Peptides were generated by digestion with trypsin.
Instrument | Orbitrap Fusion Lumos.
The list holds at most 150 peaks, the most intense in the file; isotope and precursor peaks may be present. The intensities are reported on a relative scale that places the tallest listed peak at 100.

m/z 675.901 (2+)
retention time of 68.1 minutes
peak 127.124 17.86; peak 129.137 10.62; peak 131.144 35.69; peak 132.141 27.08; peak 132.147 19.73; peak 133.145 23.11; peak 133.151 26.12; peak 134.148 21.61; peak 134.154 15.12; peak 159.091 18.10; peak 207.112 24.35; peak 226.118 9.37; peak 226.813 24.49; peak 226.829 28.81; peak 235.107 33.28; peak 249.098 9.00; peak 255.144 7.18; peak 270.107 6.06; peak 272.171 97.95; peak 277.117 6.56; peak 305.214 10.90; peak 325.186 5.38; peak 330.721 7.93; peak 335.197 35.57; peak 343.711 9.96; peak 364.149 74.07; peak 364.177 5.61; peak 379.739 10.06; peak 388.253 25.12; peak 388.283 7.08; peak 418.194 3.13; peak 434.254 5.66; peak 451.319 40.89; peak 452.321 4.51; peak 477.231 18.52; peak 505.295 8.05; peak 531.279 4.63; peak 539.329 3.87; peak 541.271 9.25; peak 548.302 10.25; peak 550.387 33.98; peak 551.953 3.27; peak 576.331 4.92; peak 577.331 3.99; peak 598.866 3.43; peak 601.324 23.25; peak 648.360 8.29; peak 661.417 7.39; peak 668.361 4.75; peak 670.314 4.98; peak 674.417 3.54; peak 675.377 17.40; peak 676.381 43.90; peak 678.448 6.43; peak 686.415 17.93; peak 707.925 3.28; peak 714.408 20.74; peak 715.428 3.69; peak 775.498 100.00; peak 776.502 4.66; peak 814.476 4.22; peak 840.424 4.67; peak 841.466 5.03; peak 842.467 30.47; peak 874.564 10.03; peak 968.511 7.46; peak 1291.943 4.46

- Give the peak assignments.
  451.319 y1
550.387 y2
678.448 y3
775.498 y4
388.253 y4 2+
874.564 y5
235.107 b2
364.149 b3
477.231 b4
661.417 y3-NH3
379.739 y4-NH3 2+
207.112 a2
226.118 internal PQ
277.117 internal FE
325.186 internal VPQ
305.214 cleaved tag
127.124 reporter
129.137 reporter
131.144 reporter
132.141 reporter
132.147 reporter
133.145 reporter
133.151 reporter
134.148 reporter
134.154 reporter
452.321 y1 isotope
776.502 y4 isotope

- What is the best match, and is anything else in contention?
  SFEIVPQVK(tmtpro), very strong, 99%

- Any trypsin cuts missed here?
  No missed sites.

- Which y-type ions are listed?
  y1, y2, y3, y4 and y5.